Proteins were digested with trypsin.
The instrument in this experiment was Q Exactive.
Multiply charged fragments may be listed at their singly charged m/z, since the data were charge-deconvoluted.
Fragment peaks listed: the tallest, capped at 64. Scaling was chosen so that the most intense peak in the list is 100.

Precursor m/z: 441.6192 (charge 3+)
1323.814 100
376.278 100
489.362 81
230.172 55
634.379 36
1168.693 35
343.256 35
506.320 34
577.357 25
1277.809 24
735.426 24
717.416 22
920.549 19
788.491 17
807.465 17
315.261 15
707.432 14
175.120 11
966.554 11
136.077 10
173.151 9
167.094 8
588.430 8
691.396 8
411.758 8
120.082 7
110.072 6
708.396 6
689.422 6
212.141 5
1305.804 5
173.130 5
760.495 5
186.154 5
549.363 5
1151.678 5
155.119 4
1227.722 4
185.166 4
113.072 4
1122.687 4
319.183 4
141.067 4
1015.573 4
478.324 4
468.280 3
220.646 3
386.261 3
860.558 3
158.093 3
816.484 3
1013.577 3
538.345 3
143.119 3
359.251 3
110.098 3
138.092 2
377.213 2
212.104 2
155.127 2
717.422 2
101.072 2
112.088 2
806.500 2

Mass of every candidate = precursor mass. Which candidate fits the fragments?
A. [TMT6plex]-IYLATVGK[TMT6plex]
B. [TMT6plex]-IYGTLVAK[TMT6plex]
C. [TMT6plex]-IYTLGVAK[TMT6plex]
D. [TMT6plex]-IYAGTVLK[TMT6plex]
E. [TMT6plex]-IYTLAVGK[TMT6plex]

Chosen: D ([TMT6plex]-IYAGTVLK[TMT6plex]).

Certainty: 0.99
What each peak is: 376.278 [y1]; 489.362 [y2]; 588.430 [y3]; 343.256 [b1]; 506.320 [b2]; 577.357 [b3]; 634.379 [b4]; 735.426 [b5]; 359.251 [y1-NH3]; 717.416 [b5-H2O]; 816.484 [b6-H2O]; 315.261 [a1]; 478.324 [a2]; 549.363 [a3]; 707.432 [a5]; 136.077 [immonium Y]; 230.172 [tag ion]